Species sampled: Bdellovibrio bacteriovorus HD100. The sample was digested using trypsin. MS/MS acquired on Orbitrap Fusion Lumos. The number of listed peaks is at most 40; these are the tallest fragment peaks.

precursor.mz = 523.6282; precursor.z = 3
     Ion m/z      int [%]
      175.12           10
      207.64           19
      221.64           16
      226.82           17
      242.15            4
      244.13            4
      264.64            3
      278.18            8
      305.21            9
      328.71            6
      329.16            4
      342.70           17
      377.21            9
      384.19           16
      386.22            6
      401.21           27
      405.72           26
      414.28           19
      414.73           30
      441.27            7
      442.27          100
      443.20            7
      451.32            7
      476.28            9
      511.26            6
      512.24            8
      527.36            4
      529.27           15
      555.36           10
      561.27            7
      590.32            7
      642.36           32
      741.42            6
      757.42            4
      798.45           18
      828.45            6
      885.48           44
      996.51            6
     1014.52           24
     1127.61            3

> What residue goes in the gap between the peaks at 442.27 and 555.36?
The spacing of 113.09 matches leucine or isoleucine (L/I), whose residue mass is 113.08.

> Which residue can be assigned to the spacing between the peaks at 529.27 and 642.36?
The difference is 113.09, which corresponds to leucine or isoleucine (L/I), residue mass 113.08.

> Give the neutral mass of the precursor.
1567.863 Da, which is the difference m/z − 1.00728 multiplied by 3.

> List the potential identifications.
(tmtpro)-HIESGVIQPER [confident]

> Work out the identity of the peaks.
mz,ion
175.12,y1
221.64,b1++
242.15,internal-IQ
244.13,internal-SGV
278.18,b2++
305.21,cleaved tag
342.70,b3++
377.21,b4-H2O++
384.19,y3-NH3
386.22,b4++
401.21,y3
405.72,b5-H2O++
414.28,a1
414.73,b5++
442.27,b1
511.26,y4-H2O
512.24,y4-NH3
527.36,a2
529.27,y4
555.36,b2
642.36,y5
741.42,y6
798.45,y7
828.45,b5
885.48,y8
996.51,y9-H2O
1014.52,y9
1127.61,y10

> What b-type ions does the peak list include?
b1, b2, b3, b4 and b5.

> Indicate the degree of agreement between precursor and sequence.
Expected m/z 523.6287; deviation -1.0 ppm.